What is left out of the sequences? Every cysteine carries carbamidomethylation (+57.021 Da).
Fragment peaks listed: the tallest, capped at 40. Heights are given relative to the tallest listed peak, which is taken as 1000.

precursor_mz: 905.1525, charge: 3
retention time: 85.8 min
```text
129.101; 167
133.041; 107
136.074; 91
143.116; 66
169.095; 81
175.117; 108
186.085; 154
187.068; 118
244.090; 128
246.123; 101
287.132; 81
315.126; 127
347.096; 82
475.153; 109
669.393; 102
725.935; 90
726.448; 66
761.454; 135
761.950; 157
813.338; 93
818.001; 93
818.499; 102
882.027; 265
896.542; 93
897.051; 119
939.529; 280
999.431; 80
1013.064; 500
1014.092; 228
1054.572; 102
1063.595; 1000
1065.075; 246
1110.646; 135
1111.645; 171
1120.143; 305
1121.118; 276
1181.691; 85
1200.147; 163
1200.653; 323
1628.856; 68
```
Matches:
* AGGECLTFDQLALRAPLGQNTVLLR, confident, 99%
Modifications: only the fixed ones | Formula: C118H197N35O36S | Error: -0.9 ppm | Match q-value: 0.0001 | Neutral mass: 2712.436 Da
Matched peaks:
133.04  immonium C(cam)
169.10  int. AP
175.12  y1
186.09  b3
187.07  int. GE
244.09  int. DQ
287.13  a4
315.13  b4
347.10  int. GEC
475.15  b5
669.39  y12^2+
725.94  y13^2+
761.45  y14^2+
761.95  y14^2+ iso1
818.00  y15^2+
818.50  y15^2+ iso1
882.03  y16^2+
939.53  y17^2+
1013.06  y18^2+
1063.60  y19^2+
1110.65  y10
1111.65  y10 iso1
1120.14  y20^2+
1181.69  y11
1200.15  y21^2+
1200.65  y21^2+ iso1

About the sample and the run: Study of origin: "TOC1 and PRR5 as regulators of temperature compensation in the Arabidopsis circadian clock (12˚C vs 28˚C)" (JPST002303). Organism: Arabidopsis thaliana. Protein digestion was performed with trypsin. MS instrument: Orbitrap Exploris 480 | fragmentation: HCD.